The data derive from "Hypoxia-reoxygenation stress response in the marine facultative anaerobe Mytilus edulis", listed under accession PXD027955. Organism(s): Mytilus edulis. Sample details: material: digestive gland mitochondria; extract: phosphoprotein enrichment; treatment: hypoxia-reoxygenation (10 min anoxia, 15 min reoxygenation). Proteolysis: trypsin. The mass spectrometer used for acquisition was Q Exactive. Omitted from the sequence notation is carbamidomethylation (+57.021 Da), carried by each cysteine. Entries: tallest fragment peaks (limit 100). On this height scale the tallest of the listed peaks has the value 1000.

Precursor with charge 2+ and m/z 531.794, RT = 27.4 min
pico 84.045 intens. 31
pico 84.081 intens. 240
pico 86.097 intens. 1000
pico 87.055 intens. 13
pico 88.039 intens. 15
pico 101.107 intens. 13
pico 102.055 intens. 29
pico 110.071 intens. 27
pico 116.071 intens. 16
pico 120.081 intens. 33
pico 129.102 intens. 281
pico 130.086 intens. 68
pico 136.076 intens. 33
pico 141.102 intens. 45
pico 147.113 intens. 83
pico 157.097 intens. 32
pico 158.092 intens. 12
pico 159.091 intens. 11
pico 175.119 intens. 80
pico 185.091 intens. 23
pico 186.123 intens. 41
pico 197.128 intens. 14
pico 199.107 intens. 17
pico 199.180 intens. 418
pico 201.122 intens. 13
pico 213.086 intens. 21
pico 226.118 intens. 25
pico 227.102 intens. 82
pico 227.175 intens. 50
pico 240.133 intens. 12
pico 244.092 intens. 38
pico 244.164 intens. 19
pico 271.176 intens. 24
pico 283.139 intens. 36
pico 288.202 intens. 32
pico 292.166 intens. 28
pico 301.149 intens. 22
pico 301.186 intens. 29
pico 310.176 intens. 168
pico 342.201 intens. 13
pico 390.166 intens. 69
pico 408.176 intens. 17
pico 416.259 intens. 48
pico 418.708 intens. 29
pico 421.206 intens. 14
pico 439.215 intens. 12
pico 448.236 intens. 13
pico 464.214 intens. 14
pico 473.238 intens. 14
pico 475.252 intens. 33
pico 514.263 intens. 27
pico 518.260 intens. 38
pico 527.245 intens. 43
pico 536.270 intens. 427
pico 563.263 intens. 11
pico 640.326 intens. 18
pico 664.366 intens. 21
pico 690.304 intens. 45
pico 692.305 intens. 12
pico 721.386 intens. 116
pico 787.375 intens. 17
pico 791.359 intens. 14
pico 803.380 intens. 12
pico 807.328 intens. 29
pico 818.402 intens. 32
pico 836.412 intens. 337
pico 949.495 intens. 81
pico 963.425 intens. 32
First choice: IIDGKPEYK
Reliability: very strong
Modified residues: none | Calculated mass: 1061.5757 Da | Observed mass: 1061.573 Da | Stretches of unproven order: none
Peak assignments: imm E-H2O at 84.05, imm K-NH3 at 84.08, imm L/I at 86.10, imm D at 88.04, imm K at 101.11, imm E at 102.06, y1-H2O at 129.10, y1-NH3 at 130.09, imm Y at 136.08, y1 at 147.11, int. GK at 186.12, int. PE-CO at 199.11, a2 at 199.18, int. PE at 227.10, b2 at 227.18, y2-H2O at 292.17, int. DGK at 301.15, y2 at 310.18, b3 at 342.20, int. PEY at 390.17, y7++ at 418.71, y3-H2O at 421.21, y3 at 439.22, y8++ at 475.25, y4-H2O at 518.26, y4 at 536.27, y5 at 664.37, y6 at 721.39, y7-H2O at 818.40, y7 at 836.41, y8 at 949.50